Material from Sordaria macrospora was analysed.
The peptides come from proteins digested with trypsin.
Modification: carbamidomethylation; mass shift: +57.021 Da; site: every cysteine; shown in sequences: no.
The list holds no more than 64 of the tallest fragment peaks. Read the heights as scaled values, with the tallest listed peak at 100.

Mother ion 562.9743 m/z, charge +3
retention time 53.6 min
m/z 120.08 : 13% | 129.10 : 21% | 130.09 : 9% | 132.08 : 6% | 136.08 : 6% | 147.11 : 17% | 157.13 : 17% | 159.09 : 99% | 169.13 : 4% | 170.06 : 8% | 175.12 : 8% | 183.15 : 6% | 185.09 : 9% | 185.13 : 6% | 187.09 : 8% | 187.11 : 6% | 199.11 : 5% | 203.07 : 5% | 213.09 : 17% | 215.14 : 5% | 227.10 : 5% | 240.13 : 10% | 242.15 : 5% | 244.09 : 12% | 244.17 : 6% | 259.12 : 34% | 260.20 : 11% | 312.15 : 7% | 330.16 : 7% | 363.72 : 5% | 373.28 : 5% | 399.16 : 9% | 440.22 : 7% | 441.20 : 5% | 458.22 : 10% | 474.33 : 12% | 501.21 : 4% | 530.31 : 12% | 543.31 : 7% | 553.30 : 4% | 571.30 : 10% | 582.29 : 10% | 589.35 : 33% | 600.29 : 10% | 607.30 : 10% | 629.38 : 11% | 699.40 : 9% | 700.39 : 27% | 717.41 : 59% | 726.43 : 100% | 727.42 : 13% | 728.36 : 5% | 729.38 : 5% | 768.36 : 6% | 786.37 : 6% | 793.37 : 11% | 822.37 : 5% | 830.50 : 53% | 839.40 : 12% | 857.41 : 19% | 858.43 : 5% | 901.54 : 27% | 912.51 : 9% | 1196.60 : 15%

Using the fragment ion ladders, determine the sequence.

In neutral form, the 3+ precursor at m/z 562.9743 has a mass of 1685.901 Da.

y series from the C-terminal end, starting value H2O + H+ (19.018):
y1 147.11: +128.09 = K
y2 260.20: +113.09 = L/I
y3 373.28: +113.08 = L/I
y4 474.33: +101.05 = T
y5 589.35: +115.02 = D
y6 717.41: +128.06 = Q
y7 830.50: +113.09 = L/I
y8 901.54: +71.04 = A
From the last y ion to the intact peptide (MH+): 785.37 = a stretch that the mass alone does not identify

Reading from the N-terminal end, the b series starts at a proton (1.007):
b? 600.29: +599.28 = a stretch that the mass alone does not identify
b? 786.37: +186.08 = W
b? 857.41: +71.04 = A

Result: [599.28]WALQDTLLK, incomplete where a mass is shown. I and L are not distinguished.

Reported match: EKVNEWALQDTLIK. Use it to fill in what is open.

EKVNE weighs 599.291, for the gap of 599.28.
The whole peptide comes to 1685.899 Da, against 1685.901 measured.

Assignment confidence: high
Peaks accounted for: 129.10 [y1-H2O], 130.09 [y1-NH3], 147.11 [y1], 157.13 [int(AL-CO)], 159.09 [imm(W)], 185.13 [int(AL)], 215.14 [int(TL)], 240.13 [b2-H2O], 242.15 [int(LQ)], 244.09 [int(NE)], 260.20 [y2], 312.15 [int(DTL-H2O)], 330.16 [int(DTL)], 373.28 [y3], 458.22 [int(LQDT)], 474.33 [y4], 501.21 [int(NEWA)], 582.29 [b5-H2O], 589.35 [y5], 600.29 [b5], 699.40 [y6-H2O], 700.39 [y6-NH3], 717.41 [y6], 768.36 [b6-H2O], 786.37 [b6], 830.50 [y7], 839.40 [b7-H2O], 857.41 [b7], 901.54 [y8]
Probably mixed in: DPWPVAGNLR (2+), giving 175.12 [y1], 213.09 [b2], 399.16 [b3], 530.31 [y5], 726.43 [y7], 912.51 [y8]